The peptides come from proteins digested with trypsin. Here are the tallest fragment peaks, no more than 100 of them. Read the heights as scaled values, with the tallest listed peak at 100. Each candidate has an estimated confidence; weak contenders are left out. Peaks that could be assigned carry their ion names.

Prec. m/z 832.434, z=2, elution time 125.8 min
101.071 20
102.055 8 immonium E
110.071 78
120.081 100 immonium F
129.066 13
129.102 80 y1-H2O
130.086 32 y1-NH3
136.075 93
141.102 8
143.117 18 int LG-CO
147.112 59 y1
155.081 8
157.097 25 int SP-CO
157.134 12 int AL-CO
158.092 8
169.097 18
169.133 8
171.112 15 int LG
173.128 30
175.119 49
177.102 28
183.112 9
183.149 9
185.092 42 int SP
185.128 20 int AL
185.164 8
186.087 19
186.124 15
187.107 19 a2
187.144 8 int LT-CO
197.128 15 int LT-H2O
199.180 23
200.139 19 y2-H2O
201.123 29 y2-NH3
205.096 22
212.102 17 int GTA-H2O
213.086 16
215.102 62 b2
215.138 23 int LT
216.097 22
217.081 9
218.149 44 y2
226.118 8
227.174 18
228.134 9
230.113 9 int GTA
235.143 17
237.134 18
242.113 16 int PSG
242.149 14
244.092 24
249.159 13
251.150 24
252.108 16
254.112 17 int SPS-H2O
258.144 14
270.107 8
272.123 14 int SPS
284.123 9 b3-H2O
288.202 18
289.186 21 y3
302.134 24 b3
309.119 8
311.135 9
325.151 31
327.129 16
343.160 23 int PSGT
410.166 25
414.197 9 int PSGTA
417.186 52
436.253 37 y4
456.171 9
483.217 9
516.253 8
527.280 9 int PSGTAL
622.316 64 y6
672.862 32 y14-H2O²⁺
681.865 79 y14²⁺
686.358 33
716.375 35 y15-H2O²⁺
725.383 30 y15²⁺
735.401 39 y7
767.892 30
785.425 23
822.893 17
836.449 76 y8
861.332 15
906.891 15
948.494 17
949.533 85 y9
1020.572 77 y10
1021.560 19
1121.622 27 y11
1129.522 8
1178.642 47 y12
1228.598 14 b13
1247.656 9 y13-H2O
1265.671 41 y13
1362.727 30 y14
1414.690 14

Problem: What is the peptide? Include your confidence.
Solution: VDSPSGTALTLGEFAAK
Confidence: 99%
Also possible: nothing close

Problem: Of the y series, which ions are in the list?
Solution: y1, y2, y3, y4, y6, y7, y8, y9, y10, y11, y12, y13, y14 and y15.